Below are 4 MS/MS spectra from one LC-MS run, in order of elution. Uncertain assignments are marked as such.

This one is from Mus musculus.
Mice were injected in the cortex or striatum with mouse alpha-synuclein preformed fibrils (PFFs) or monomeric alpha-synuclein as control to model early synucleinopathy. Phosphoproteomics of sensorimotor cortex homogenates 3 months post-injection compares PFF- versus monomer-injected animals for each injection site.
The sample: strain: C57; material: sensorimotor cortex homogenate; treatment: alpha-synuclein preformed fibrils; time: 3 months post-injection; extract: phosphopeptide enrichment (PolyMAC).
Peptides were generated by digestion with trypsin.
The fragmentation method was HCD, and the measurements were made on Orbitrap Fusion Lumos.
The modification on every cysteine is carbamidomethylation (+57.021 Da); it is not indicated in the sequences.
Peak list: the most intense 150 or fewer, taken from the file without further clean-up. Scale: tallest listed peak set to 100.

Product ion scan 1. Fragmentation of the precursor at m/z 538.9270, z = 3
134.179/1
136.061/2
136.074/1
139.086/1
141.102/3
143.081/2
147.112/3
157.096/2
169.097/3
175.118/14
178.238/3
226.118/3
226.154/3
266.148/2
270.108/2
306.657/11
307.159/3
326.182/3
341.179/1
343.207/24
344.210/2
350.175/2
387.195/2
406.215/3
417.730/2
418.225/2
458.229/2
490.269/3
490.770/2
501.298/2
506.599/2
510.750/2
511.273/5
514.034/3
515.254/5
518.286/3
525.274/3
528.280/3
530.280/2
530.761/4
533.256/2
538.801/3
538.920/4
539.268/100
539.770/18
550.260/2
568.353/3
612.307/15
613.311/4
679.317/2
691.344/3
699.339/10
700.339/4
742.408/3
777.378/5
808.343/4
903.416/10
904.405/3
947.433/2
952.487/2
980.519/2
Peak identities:
m/z 175.118: y(1)
m/z 306.657: b(6)++
m/z 307.159: b(6)++ 13C
m/z 350.175: b(7)++
m/z 515.254: b(5)
m/z 538.920: parent+++
m/z 612.307: b(6)
m/z 613.311: b(6) 13C
m/z 699.339: b(7)
m/z 700.339: b(7) 13C
Top hit: RATDAPSEFGKVT[Phospho]R - leaning; else RATDAPS[Phospho]EFGKVTR - doubtful
These differ only in where the modification sits.
Neutral mass: 1613.759 Da

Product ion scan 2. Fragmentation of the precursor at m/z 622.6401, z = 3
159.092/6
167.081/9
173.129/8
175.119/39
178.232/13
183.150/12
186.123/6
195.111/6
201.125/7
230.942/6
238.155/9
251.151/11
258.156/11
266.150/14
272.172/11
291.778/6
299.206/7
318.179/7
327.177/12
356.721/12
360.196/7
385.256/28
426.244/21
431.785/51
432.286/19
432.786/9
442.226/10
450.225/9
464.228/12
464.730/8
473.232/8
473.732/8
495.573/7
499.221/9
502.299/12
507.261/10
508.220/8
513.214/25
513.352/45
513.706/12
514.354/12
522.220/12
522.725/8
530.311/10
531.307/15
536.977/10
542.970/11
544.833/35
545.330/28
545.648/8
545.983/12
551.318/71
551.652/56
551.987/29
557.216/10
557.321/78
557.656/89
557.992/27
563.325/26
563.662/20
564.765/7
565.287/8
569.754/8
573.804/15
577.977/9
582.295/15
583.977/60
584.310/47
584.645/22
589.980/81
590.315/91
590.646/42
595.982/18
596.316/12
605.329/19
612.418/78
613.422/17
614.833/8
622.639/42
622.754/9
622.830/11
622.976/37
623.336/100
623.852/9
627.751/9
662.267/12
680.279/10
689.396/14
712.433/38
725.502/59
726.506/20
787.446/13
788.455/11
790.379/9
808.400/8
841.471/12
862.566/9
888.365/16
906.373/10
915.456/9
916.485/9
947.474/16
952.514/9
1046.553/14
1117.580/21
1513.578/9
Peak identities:
m/z 175.119: y(1)
m/z 258.156: b(2)
m/z 327.177: b(3)-H3PO4
m/z 385.256: y(3)
m/z 426.244: b(4)-H3PO4
m/z 431.785: y(7)++
m/z 432.286: y(7)++ 13C
m/z 432.786: y(7)++ 13C2
m/z 513.352: y(4)
m/z 514.354: y(4) 13C
m/z 522.220: b(9)-H3PO4++
m/z 522.725: b(9)-H3PO4++ 13C
m/z 544.833: y(9)++
m/z 545.330: y(9)++ 13C
m/z 589.980: parent-H3PO4+++
m/z 590.315: parent-H3PO4+++ 13C
m/z 590.646: parent-H3PO4+++ 13C2
m/z 612.418: y(5)
m/z 613.422: y(5) 13C
m/z 622.639: parent+++
m/z 622.976: parent+++ 13C
m/z 627.751: b(10)++
m/z 680.279: b(6)-H3PO4
m/z 725.502: y(6)
m/z 726.506: y(6) 13C
m/z 862.566: y(7)
m/z 906.373: b(8)-H3PO4
Top hit: RTS[Phospho]VSS[Phospho]PEHLVKPLR - tentative; else RTS[Phospho]VS[Phospho]SPEHLVKPLR - doubtful; else RTSVS[Phospho]S[Phospho]PEHLVKPLR - doubtful
These differ only in where the modification sits.
Neutral mass: 1864.898 Da

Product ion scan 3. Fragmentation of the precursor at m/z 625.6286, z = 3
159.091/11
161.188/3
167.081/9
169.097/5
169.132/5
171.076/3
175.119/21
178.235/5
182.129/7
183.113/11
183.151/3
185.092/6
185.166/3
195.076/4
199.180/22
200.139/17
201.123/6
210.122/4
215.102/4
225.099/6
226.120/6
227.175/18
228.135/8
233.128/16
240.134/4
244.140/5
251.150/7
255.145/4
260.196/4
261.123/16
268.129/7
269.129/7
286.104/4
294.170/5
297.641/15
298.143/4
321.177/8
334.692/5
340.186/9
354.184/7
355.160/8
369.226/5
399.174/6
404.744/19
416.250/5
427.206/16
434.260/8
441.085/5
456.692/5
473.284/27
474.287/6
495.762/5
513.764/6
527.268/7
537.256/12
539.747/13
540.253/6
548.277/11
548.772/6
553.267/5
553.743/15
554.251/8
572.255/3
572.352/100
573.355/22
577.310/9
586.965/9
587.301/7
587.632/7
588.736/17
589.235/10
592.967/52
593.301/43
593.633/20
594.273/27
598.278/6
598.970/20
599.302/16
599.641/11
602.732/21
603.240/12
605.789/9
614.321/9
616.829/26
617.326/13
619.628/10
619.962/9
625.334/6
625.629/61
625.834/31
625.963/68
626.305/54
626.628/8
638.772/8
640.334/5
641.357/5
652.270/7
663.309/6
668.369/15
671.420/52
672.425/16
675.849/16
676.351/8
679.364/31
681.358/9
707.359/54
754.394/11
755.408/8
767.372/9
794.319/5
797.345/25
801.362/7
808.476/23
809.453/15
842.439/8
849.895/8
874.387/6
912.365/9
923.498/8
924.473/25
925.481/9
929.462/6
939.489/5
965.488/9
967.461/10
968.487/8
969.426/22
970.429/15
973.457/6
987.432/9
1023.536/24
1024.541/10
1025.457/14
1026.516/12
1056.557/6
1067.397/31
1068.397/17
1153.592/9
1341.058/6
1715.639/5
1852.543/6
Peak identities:
m/z 159.091: immonium W
m/z 175.119: y(1)
m/z 404.744: y(7)++
m/z 427.206: b(4)-H3PO4
m/z 473.284: y(4)
m/z 474.287: y(4) 13C
m/z 553.743: b(10)-H3PO4++
m/z 572.352: y(5)
m/z 573.355: y(5) 13C
m/z 592.967: parent-H3PO4+++
m/z 593.301: parent-H3PO4+++ 13C
m/z 593.633: parent-H3PO4+++ 13C2
m/z 602.732: b(10)++
m/z 619.628: parent-H2O+++
m/z 619.962: parent-H2O+++ 13C
m/z 625.629: parent+++
m/z 625.963: parent+++ 13C
m/z 652.270: b(11)++
m/z 671.420: y(6)
m/z 672.425: y(6) 13C
m/z 675.849: y(12)++
m/z 676.351: y(12)++ 13C
m/z 767.372: y(14)-H2O++
m/z 808.476: y(7)
m/z 923.498: y(8)
m/z 969.426: b(9)-H3PO4
m/z 970.429: b(9)-H3PO4 13C
m/z 1067.397: b(9)
m/z 1068.397: b(9) 13C
Top hit: S[Phospho]RSNPGSWDHVVGQIR - tentative; else SRS[Phospho]NPGSWDHVVGQIR - doubtful
These differ only in where the modification sits.
Neutral mass: 1873.864 Da

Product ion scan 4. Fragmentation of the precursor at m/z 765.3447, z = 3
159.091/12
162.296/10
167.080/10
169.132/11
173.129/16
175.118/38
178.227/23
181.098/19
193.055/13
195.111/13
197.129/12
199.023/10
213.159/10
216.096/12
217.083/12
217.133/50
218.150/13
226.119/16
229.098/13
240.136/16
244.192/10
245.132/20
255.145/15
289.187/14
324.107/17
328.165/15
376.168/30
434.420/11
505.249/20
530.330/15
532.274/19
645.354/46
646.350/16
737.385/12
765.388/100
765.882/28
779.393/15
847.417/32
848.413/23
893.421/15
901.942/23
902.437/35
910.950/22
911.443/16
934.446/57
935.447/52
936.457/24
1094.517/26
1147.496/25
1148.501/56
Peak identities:
m/z 218.150: y(2)
m/z 229.098: b(2)
m/z 289.187: y(3)
m/z 376.168: b(3)
m/z 532.274: y(5)
m/z 645.354: y(6)
m/z 910.950: y(18)-H3PO4++
Top hit: MPFPVNHGAS[Phospho]SEDSLLQDAAK - doubtful; else MPFPVNHGASS[Phospho]EDSLLQDAAK - doubtful; else MPFPVNHGASSEDS[Phospho]LLQDAAK - doubtful
These differ only in where the modification sits.
Neutral mass: 2293.012 Da